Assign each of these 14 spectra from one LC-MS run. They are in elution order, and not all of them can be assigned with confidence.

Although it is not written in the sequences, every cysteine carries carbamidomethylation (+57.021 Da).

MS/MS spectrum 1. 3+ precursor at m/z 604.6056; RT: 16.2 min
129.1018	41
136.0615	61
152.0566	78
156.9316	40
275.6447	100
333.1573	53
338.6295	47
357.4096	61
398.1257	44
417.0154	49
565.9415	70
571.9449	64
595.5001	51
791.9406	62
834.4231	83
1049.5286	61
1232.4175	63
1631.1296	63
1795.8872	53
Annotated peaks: [(834.4231, "y9+"), (1049.5286, "y11+ +SQ"), (338.6295, "b6++"), (129.1018, "y1-H2O+"), (333.1573, "b7-H3PO4++"), (571.9449, "precursor-H3PO4+++")]
Candidates, best first:
#1 GRASS[Phospho]HSSQTQGGGSVTK - outside chance
#2 GRAS[Phospho]SHSSQTQGGGSVTK - outside chance
#3 GRASSHS[Phospho]SQTQGGGSVTK - outside chance
Same sequence; the site is what is uncertain.

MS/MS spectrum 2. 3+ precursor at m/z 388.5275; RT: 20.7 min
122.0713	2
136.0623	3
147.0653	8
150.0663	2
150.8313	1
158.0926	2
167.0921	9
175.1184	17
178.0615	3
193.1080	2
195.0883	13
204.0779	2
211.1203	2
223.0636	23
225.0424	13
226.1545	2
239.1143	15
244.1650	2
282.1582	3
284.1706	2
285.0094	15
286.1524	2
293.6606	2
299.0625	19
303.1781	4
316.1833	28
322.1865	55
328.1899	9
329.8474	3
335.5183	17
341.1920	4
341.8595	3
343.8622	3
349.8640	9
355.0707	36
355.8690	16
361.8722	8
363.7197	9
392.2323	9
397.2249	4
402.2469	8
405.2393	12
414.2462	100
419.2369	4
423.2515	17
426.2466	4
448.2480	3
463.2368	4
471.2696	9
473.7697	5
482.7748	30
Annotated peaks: [(175.1184, "y1+ +R"), (303.1781, "y2+ +Q"), (402.2469, "y3+ +V"), (463.2368, "y7++"), (239.1143, "b2+ +TH"), (158.0926, "y1-NH3+"), (286.1524, "y2-NH3+"), (471.2696, "y4-H3PO4+"), (363.7197, "y6-H3PO4++"), (414.2462, "y7-H3PO4++"), (482.7748, "y8-H3PO4++"), (211.1203, "a2+"), (355.8690, "precursor-H3PO4+++")]
Candidates, best first:
#1 THTRVS[Phospho]VQR - probable
#2 THT[Phospho]RVSVQR - outside chance
Same sequence; the site is what is uncertain.

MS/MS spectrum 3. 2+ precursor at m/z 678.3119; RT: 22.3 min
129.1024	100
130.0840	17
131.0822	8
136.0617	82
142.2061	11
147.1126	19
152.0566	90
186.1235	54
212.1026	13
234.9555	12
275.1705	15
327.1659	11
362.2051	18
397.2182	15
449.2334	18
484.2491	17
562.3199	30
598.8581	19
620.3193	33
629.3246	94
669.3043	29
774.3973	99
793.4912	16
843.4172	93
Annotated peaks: [(147.1126, "y1+ +K"), (275.1705, "y2+ +Q"), (362.2051, "y3+ +S"), (449.2334, "y4+ +S"), (562.3199, "y5+ +L"), (774.3973, "y7+ +PD"), (129.1024, "y1-H2O+"), (130.0840, "y1-NH3+"), (843.4172, "y8-H3PO4+"), (212.1026, "b3-H2O+"), (397.2182, "b5-H2O+"), (484.2491, "b6-H3PO4+"), (131.0822, "a2+"), (629.3246, "precursor-H3PO4++"), (669.3043, "precursor-H2O++"), (186.1235, "internal GK")]
Candidates, best first:
#1 GTAGKS[Phospho]PDLSSQK - secure

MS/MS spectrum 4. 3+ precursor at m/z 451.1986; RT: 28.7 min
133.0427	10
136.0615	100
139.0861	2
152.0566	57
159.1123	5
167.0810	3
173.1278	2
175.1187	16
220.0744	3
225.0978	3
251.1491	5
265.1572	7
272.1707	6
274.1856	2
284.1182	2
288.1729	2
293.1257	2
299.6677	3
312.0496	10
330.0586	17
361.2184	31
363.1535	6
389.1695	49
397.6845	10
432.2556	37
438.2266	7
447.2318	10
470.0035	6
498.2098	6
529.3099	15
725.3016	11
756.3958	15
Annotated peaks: [(175.1187, "y1+ +R"), (274.1856, "y2+ +V"), (361.2184, "y3+ +S"), (432.2556, "y4+ +A"), (529.3099, "y5+ +P"), (265.1572, "y5++"), (498.2098, "b4+"), (293.1257, "b5++ +S"), (299.6677, "y6-H3PO4++"), (756.3958, "y8-H3PO4+"), (447.2318, "y9-H3PO4++"), (284.1182, "b5-H2O++"), (725.3016, "b7-H3PO4+"), (363.1535, "b7-H3PO4++"), (133.0427, "a1+"), (220.0744, "a2+")]
Candidates, best first:
#1 CSLHSAS[Phospho]PASVR - probable
#2 CSLHS[Phospho]ASPASVR - outside chance
Same sequence; the site is what is uncertain.

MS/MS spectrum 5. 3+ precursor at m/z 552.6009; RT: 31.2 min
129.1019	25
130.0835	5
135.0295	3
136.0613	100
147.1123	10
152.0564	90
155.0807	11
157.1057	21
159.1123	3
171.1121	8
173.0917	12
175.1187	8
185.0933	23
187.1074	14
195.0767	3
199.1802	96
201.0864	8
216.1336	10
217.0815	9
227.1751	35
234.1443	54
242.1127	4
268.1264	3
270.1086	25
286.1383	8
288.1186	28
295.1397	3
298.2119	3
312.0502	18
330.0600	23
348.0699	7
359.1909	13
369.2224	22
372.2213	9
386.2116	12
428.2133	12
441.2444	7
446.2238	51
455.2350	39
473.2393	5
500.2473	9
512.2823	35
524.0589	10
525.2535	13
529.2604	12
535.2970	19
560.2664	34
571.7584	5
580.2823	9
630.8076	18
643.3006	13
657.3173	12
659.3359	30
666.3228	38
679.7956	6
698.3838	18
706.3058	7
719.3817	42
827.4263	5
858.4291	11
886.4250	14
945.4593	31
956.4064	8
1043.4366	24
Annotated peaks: [(147.1123, "y1+ +K"), (234.1443, "y2+ +S"), (446.2238, "y4+ +PD"), (956.4064, "y8+"), (1043.4366, "y9+ +S"), (571.7584, "y10++ +V"), (679.7956, "y12++ +TD"), (227.1751, "b2+ +IL"), (298.2119, "b3+ +A"), (129.1019, "y1-H2O+"), (216.1336, "y2-H2O+"), (428.2133, "y4-H2O+"), (529.2604, "y5-H3PO4+"), (643.3006, "y6-H3PO4+"), (858.4291, "y8-H3PO4+"), (945.4593, "y9-H3PO4+"), (473.2393, "y9-H3PO4++"), (580.2823, "y11-H3PO4++"), (630.8076, "y12-H3PO4++"), (666.3228, "y13-H3PO4++"), (706.3058, "y13-H2O++"), (199.1802, "a2+"), (270.1086, "internal ATD-H2O"), (288.1186, "internal ATD")]
Candidates, best first:
#1 ILATDVSSKNT[Phospho]PDSK - secure

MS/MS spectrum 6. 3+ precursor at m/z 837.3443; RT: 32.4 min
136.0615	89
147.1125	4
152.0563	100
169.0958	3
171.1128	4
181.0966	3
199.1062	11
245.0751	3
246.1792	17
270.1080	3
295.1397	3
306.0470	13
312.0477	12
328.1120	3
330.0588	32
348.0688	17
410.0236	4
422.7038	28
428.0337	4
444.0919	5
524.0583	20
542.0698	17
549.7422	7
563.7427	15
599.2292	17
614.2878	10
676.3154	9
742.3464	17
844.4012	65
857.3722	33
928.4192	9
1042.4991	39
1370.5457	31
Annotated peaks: [(147.1125, "y1+ +K"), (246.1792, "y2+ +V"), (676.3154, "y6+"), (844.4012, "y8+ +PA"), (422.7038, "y8++"), (1042.4991, "y10+ +PT"), (614.2878, "b5+"), (742.3464, "b7+ +GA"), (857.3722, "b8+ +D"), (928.4192, "b9+ +A"), (563.7427, "b11-H3PO4++"), (1370.5457, "b13-H3PO4+"), (169.0958, "internal PA"), (171.1128, "internal PT-CO"), (181.0966, "internal PT-H2O"), (199.1062, "internal PT"), (245.0751, "internal ED"), (599.2292, "internal PAGEED")]
Candidates, best first:
#1 ARQEEGADAS[Phospho]EEDPTPAGEEDVK - probable

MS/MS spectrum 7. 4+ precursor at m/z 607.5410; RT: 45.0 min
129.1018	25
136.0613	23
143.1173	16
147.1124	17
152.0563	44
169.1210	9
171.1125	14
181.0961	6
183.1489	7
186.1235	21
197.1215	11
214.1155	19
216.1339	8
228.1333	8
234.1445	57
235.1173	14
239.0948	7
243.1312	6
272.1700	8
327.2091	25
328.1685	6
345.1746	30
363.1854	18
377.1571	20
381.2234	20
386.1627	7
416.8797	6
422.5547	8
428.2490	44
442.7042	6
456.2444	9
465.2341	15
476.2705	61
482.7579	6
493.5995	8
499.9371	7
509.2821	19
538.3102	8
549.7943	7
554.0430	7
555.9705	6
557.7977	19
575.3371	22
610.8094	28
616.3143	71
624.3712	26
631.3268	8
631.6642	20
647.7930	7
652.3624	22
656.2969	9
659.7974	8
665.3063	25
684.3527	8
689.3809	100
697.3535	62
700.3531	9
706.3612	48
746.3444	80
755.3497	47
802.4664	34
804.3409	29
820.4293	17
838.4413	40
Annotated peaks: [(147.1124, "y1+ +K"), (234.1445, "y2+ +S"), (363.1854, "y3+ +E"), (476.2705, "y4+ +L"), (575.3371, "y5+ +V"), (689.3809, "y6+ +N"), (802.4664, "y7+ +I"), (327.2091, "b3+ +GRL"), (538.3102, "b5+ +PN"), (129.1018, "y1-H2O+"), (216.1339, "y2-H2O+"), (345.1746, "y3-H2O+"), (482.7579, "b9-H3PO4++"), (665.3063, "b12-H3PO4++"), (804.3409, "b14-H2O++"), (428.2490, "internal TINV"), (456.2444, "internal NVLE")]
Candidates, best first:
#1 GRLPNNSS[Phospho]RPST[Phospho]PTINVLESK - outside chance
#2 GRLPNNS[Phospho]SRPST[Phospho]PTINVLESK - outside chance
#3 GRLPNNS[Phospho]SRPS[Phospho]TPTINVLESK - outside chance
#4 GRLPNNSS[Phospho]RPS[Phospho]TPTINVLESK - outside chance
Same sequence; the site is what is uncertain.

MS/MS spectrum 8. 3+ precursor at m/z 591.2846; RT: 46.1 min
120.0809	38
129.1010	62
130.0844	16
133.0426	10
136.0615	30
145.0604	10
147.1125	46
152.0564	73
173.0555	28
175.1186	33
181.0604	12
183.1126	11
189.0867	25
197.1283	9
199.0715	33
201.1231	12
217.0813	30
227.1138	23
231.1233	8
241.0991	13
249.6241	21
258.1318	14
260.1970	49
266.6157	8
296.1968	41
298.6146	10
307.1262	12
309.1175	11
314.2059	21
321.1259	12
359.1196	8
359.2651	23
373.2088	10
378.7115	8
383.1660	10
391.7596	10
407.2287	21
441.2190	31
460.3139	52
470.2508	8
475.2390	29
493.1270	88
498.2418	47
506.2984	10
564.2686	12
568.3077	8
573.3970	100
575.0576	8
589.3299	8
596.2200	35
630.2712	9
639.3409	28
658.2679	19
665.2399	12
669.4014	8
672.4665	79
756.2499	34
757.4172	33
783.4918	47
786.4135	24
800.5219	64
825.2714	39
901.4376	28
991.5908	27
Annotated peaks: [(147.1125, "y1+ +K"), (260.1970, "y2+ +L"), (359.2651, "y3+ +V"), (460.3139, "y4+ +T"), (573.3970, "y5+ +L"), (672.4665, "y6+ +V"), (800.5219, "y7+ +Q"), (596.2200, "b5+"), (298.6146, "b5++"), (756.2499, "b6+ +C"), (129.1010, "y1-H2O+"), (130.0844, "y1-NH3+"), (783.4918, "y7-NH3+"), (391.7596, "y7-H2O++"), (227.1138, "b2-NH3+"), (441.2190, "b4-H3PO4+"), (498.2418, "b5-H3PO4+"), (249.6241, "b5-H3PO4++"), (658.2679, "b6-H3PO4+"), (825.2714, "b7-H2O+"), (183.1126, "internal TV-H2O"), (189.0867, "internal SE-CO"), (199.0715, "internal SE-H2O"), (201.1231, "internal TV"), (217.0813, "internal SE"), (296.1968, "internal VLT-H2O"), (314.2059, "internal VLT"), (133.0426, "imm(C(cam))")]
Candidates, best first:
#1 SRS[Phospho]QGCSEQVLTVLK - probable
#2 S[Phospho]RSQGCSEQVLTVLK - outside chance
Same sequence; the site is what is uncertain.

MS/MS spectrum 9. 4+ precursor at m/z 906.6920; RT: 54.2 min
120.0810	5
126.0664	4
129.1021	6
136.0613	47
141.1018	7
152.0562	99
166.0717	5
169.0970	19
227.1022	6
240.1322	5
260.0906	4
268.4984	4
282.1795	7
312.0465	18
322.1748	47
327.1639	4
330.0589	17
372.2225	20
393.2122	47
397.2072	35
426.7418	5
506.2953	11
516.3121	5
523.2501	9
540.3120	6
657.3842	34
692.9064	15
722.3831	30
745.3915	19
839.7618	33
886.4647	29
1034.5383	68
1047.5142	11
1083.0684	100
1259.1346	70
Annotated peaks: [(372.2225, "y3+ +PQK"), (540.3120, "y5+ +PA"), (657.3842, "y12++"), (692.9064, "y13++ +A"), (886.4647, "y16++ +EEE"), (1034.5383, "y19++ +PAQ"), (1083.0684, "y20++ +P"), (722.3831, "y20+++"), (322.1748, "b3+ +[Gln->pyro-Glu]-QLP"), (393.2122, "b4+ +A"), (506.2953, "b5+ +L"), (129.1021, "y1-H2O+"), (1259.1346, "y24-H3PO4++"), (141.1018, "internal PA-CO"), (169.0970, "internal PA"), (227.1022, "internal PE"), (282.1795, "internal LPA"), (397.2072, "internal PALD"), (523.2501, "internal PPAQE")]
Candidates, best first:
#1 [Gln->pyro-Glu]-QLPALDGSLMGPES[Phospho]PPAQEEEAPVSPHKKPAPQK - probable
#2 [Gln->pyro-Glu]-QLPALDGS[Phospho]LMGPESPPAQEEEAPVSPHKKPAPQK - outside chance
Same sequence; the site is what is uncertain.

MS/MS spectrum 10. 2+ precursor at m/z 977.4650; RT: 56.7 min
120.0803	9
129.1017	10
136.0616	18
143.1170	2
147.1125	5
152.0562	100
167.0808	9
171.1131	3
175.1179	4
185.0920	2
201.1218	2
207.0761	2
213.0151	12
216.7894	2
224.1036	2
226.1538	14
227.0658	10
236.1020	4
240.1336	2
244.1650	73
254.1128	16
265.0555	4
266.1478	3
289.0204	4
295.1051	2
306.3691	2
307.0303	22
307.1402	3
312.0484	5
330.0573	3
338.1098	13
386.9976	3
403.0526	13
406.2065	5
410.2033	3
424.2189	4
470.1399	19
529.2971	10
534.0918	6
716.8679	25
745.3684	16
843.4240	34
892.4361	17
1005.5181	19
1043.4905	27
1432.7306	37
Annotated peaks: [(147.1125, "y1+ +K"), (244.1650, "y2+ +P"), (529.2971, "y5+ +EGV"), (745.3684, "y7+ +TD"), (892.4361, "y8+ +F"), (1005.5181, "y9+ +L"), (1432.7306, "y14+"), (716.8679, "y14++"), (171.1131, "b2+ +VA"), (338.1098, "b3+ +S[Phospho]"), (129.1017, "y1-H2O+"), (226.1538, "y2-H2O+"), (843.4240, "y17-H3PO4++"), (240.1336, "b3-H3PO4+"), (424.2189, "b5-H3PO4+"), (143.1170, "a2+"), (167.0808, "internal PS-H2O"), (185.0920, "internal PS"), (265.0555, "internal S[Phospho]P"), (120.0803, "imm(F)")]
Candidates, best first:
#1 VAS[Phospho]PSPSGSVLFTDEGVPK - probable

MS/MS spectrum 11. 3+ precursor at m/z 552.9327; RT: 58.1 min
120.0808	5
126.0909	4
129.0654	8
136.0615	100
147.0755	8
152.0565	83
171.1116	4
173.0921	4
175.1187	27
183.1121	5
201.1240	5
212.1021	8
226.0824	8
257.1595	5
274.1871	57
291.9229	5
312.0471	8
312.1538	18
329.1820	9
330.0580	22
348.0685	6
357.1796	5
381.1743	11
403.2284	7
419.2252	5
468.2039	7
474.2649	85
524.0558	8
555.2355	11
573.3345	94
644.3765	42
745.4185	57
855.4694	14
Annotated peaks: [(175.1187, "y1+ +R"), (274.1871, "y2+ +V"), (403.2284, "y3+ +E"), (474.2649, "y4+ +A"), (573.3345, "y5+ +V"), (644.3765, "y6+ +A"), (745.4185, "y7+ +T"), (257.1595, "y2-NH3+"), (855.4694, "y8-H2O+"), (357.1796, "b4-H3PO4+"), (171.1116, "internal AV"), (173.0921, "internal TA"), (183.1121, "internal SL-H2O"), (201.1240, "internal SL"), (329.1820, "internal SLQ")]
Candidates, best first:
#1 SS[Phospho]SLESLQTAVAEVR - outside chance
#2 S[Phospho]SSLESLQTAVAEVR - outside chance
#3 SSSLES[Phospho]LQTAVAEVR - outside chance
#4 SSS[Phospho]LESLQTAVAEVR - outside chance
Same sequence; the site is what is uncertain.

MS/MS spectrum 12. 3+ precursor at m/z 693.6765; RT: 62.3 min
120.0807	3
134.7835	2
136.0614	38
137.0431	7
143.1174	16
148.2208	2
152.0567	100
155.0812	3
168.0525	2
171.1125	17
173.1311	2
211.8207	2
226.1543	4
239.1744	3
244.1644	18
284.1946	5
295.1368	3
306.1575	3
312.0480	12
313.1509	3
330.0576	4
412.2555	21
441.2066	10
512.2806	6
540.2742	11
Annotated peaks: [(244.1644, "y2+ +PK"), (412.2555, "y4+ +PA"), (171.1125, "b2+ +GL"), (284.1946, "b3+ +L"), (226.1543, "y2-H2O+"), (143.1174, "a2+"), (313.1509, "internal PGGT"), (441.2066, "internal PGGTQ"), (540.2742, "internal PGGTQV"), (120.0807, "imm(F)")]
Candidates, best first:
#1 GLLPGGTQVLDGTSGFS[Phospho]PAPK - uncertain
#2 GLLPGGTQVLDGTS[Phospho]GFSPAPK - outside chance
Same sequence; the site is what is uncertain.

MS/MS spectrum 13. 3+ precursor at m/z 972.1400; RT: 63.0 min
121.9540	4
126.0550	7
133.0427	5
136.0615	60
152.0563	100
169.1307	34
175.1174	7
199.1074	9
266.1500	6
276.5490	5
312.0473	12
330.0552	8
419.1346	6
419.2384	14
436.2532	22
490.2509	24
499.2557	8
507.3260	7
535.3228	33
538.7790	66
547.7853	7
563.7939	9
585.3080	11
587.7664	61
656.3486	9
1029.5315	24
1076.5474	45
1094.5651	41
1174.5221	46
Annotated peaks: [(175.1174, "y1+ +R"), (419.2384, "y3+ +PF"), (1174.5221, "y10+"), (587.7664, "y10++"), (535.3228, "b5+"), (585.3080, "y5-H3PO4+"), (656.3486, "y6-H3PO4+"), (490.2509, "y9-H3PO4++"), (1076.5474, "y10-H3PO4+"), (538.7790, "y10-H3PO4++"), (169.1307, "a2+"), (507.3260, "a5+"), (199.1074, "internal PT"), (266.1500, "internal PAP"), (436.2532, "internal PPLQ"), (133.0427, "imm(C(cam))")]
Candidates, best first:
#1 VPPLQPMGPTCPTPAPVPPPEAPS[Phospho]PFR - probable

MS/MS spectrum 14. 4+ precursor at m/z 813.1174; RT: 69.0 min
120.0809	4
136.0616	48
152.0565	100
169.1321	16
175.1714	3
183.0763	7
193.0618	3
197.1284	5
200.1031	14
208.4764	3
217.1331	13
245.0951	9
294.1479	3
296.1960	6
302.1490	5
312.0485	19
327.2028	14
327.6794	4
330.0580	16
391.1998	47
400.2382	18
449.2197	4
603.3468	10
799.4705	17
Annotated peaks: [(294.1479, "y2+ +M[Oxidation]K"), (391.1998, "y3+ +P"), (603.3468, "y5+ +VI"), (799.4705, "y7+ +PV"), (400.2382, "y7++"), (200.1031, "b2+ +AQ"), (327.2028, "y3-CH4SO+"), (183.0763, "b2-NH3+"), (296.1960, "internal PVV"), (302.1490, "internal PFG"), (449.2197, "internal PFGF"), (120.0809, "imm(F)")]
Candidates, best first:
#1 AQPFGFIDS[Phospho]DTDAEEERIPAT[Phospho]PVVIPM[Oxidation]K - outside chance
#2 AQPFGFIDSDT[Phospho]DAEEERIPAT[Phospho]PVVIPM[Oxidation]K - outside chance
#3 AQPFGFIDS[Phospho]DT[Phospho]DAEEERIPATPVVIPM[Oxidation]K - outside chance
Same sequence; the site is what is uncertain.

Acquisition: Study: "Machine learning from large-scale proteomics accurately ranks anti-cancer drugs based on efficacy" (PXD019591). Sample origin: Homo sapiens. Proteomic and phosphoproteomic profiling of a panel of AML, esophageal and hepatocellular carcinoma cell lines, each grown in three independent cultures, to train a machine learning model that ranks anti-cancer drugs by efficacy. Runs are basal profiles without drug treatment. Sample conditions: material: cancer cell line. Digest: trypsin. Acquired on Q Exactive Plus.